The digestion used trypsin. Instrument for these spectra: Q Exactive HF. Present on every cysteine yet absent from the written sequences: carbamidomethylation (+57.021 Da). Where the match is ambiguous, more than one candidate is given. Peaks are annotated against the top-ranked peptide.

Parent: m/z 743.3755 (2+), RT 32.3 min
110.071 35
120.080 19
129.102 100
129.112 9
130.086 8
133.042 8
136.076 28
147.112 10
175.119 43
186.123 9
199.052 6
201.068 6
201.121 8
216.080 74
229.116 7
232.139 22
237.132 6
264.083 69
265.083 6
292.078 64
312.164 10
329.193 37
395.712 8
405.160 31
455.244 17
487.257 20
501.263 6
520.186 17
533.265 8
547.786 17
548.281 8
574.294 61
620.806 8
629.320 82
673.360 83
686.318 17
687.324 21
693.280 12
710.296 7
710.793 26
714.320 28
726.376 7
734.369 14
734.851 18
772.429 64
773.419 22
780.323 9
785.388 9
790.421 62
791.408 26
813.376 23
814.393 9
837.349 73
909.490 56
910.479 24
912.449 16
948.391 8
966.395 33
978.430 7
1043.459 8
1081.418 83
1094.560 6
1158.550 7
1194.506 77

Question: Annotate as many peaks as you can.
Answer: 175.119 (y_1 +R) | 232.139 (y_2 +G) | 329.193 (y_3 +P) | 487.257 (y_5 +GT) | 574.294 (y_6 +S) | 673.360 (y_7 +V) | 772.429 (y_8 +V) | 909.490 (y_9 +H) | 455.244 (y_9++) | 1094.560 (y_11 +GQ) | 547.786 (y_11++) | 629.320 (y_12++ +Y) | 229.116 (b_2 +LD) | 714.320 (b_6) | 813.376 (b_7 +V) | 912.449 (b_8 +V) | 312.164 (y_3-NH3) | 620.806 (y_12-NH3++) | 201.121 (a_2) | 686.318 (a_6) | 785.388 (a_7) | 734.369 (precursor-H2O++) | 734.851 (precursor-NH3++) | 237.132 (int(HV)) | 110.071 (Imm-H) | 129.112 (Imm-R) | 136.076 (Imm-Y)

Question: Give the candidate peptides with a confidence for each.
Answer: LDYGQHVVSGTPGR 99%

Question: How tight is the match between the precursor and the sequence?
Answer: Calculated m/z 743.3759 implies an error of -0.5 ppm.

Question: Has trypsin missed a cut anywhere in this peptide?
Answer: No missed sites.